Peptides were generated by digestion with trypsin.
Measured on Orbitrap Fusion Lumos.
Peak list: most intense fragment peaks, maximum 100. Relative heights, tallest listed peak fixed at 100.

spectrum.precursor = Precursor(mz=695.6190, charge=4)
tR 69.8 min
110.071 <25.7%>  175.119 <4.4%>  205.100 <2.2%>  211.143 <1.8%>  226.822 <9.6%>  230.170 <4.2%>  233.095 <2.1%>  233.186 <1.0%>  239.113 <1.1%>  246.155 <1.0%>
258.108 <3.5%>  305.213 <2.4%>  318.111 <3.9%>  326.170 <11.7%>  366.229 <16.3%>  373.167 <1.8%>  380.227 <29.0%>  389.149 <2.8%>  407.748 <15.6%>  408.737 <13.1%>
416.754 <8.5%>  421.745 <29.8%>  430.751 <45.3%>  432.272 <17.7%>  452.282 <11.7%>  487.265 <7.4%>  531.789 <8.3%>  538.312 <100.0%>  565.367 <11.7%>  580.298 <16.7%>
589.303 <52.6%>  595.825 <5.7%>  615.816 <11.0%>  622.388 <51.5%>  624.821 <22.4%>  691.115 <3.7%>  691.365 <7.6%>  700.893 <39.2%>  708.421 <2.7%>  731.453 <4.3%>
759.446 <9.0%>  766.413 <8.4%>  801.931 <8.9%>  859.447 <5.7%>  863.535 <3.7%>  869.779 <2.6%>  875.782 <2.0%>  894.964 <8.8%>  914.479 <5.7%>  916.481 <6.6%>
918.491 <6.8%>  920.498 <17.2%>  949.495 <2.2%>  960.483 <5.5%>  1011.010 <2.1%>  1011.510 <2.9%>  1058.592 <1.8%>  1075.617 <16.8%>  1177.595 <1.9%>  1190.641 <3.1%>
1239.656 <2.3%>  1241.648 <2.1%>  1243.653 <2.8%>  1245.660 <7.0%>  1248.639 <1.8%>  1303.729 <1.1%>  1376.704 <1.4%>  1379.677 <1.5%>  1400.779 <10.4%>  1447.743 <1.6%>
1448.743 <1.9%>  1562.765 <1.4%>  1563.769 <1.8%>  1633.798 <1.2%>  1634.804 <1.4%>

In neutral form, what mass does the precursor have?
Neutral mass: 2778.447 Da; formula: (m/z − 1.00728) × 4.

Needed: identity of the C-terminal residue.
Arginine [R].

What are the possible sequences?
[TMTpro]-FIGHTMADAMPLDPDK[TMTpro]NAAR
Reliability: firm, 99%

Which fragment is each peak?
110.071 = immonium H, 175.119 = y1, 205.100 = int TM-28, 211.143 = int PL, 233.095 = int TM, 239.113 = int HT, 246.155 = y2, 258.108 = int ADA, 305.213 = intact tag, 318.111 = int MAD, 326.170 = int PLD, 380.227 = b4(2+), 389.149 = int MADA, 421.745 = b5-18(2+), 430.751 = b5(2+), 432.272 = y5(2+), 452.282 = b1, 487.265 = b6-18(2+), 531.789 = b7(2+), 538.312 = y7(2+), 565.367 = b2, 580.298 = b8-18(2+), 589.303 = b8(2+), 595.825 = y8(2+), 615.816 = b9-18(2+), 622.388 = b3, 624.821 = b9(2+), 691.115 = precursor-18(4+), 691.365 = precursor-17(4+), 700.893 = y10(2+), 731.453 = a4, 759.446 = b4, 766.413 = y11(2+), 801.931 = y12(2+), 859.447 = y13(2+), 863.535 = y5, 894.964 = y14(2+), 960.483 = y15(2+), 1011.010 = y16(2+), 1011.510 = y16(2+)+i, 1058.592 = y7-17, 1075.617 = y7, 1177.595 = b8, 1190.641 = y8, 1248.639 = b9, 1303.729 = y9, 1379.677 = b10, 1400.779 = y10

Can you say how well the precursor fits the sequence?
Expected m/z 695.6183; deviation +1.0 ppm.